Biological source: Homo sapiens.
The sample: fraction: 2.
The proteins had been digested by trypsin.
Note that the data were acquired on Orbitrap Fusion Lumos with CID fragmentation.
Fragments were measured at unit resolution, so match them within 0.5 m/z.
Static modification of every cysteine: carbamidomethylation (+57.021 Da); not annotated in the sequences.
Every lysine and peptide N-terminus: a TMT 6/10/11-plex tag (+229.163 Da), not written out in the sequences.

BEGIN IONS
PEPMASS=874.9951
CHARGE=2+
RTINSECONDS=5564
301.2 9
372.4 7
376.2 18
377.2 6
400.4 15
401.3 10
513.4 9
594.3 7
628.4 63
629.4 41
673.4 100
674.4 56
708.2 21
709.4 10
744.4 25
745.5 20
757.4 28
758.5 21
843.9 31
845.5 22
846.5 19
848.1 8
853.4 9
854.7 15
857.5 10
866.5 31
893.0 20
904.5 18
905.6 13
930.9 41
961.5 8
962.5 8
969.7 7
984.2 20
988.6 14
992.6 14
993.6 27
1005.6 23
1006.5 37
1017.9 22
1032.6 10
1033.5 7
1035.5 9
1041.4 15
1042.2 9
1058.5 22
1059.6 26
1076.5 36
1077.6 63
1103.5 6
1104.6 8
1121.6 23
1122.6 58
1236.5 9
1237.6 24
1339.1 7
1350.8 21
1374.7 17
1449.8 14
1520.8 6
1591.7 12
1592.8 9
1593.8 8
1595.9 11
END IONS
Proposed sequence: AVLDEFTAPAEK (confidence 99%)
Calculated mass: 1747.9762 Da; Error: -0.3 ppm; Intensity explained: 40%; Cleavages seen: 9 of 11; From protein: NEDD4-binding protein 1 (N4BP1, O75113); Location: 5-16; Organism: Homo sapiens; Measured neutral mass: 1747.976 Da; Residues whose order the peaks leave open: P9-E11
Annotated peaks:
673.4 → y4
628.4 → b4
674.4 → y4 isotope
1076.5 → b8
757.4 → b5
744.4 → y5
1121.6 → y8
1005.6 → b7
1058.5 → b8-H2O
845.5 → y6
904.5 → b6
376.2 → y1
400.4 → b2
992.6 → y7
905.6 → b6 isotope
301.2 → b1
513.4 → b3
1236.5 → y9
1104.6 → y8-NH3
372.4 → a2
1103.5 → y8-H2O
377.2 → y1 isotope